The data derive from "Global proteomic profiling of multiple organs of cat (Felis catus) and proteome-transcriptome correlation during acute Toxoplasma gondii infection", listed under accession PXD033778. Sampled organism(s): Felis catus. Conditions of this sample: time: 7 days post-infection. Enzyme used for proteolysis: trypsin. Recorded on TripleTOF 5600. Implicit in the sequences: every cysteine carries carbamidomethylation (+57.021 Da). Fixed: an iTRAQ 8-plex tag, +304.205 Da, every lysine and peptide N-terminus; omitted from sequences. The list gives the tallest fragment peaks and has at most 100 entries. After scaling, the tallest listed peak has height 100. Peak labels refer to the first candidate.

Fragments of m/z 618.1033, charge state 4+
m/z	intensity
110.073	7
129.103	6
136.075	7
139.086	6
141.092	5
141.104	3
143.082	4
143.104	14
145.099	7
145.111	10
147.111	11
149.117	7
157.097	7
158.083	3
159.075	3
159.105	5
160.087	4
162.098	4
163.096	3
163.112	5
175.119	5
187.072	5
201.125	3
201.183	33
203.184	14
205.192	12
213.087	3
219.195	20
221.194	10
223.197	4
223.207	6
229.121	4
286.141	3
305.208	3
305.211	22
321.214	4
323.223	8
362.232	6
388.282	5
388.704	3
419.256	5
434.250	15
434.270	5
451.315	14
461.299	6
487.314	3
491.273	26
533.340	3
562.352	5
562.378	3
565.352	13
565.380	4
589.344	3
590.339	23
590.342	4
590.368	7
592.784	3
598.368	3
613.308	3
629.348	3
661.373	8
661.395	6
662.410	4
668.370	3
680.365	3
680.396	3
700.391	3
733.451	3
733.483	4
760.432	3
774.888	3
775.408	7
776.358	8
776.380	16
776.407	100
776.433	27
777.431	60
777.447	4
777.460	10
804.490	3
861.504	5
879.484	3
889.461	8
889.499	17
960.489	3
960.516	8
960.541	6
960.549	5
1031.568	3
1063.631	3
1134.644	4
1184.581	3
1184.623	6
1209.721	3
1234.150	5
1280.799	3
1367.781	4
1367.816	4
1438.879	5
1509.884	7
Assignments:
- internal VAD, 286.141
- cleaved tag, 305.211
- b1, 434.250
- y1, 451.315
- b2, 491.273
- a3, 562.352
- y2, 565.352
- b3, 590.342
- b4, 661.373
- internal ASAK, 662.410
- y3, 680.396
- b5, 776.407
- y4, 777.447
- b6, 889.499
- b7, 960.541
- b8, 1031.568
- y5, 1209.721
- y6, 1280.799
- y7, 1367.816
- y9, 1509.884
Likeliest peptide: EGVADIAAASAKPDNK (confident, 99%)
Elemental formula: C86[13C]21H181N28[15N]3O34; Monoisotopic mass: 2468.4003 Da; Mass error: -6.5 ppm; Source protein: Calpastatin (CAST, A0ABI7WUM1); Position in protein: 195-210; Taxon: Felis catus; Stretches of unproven order: none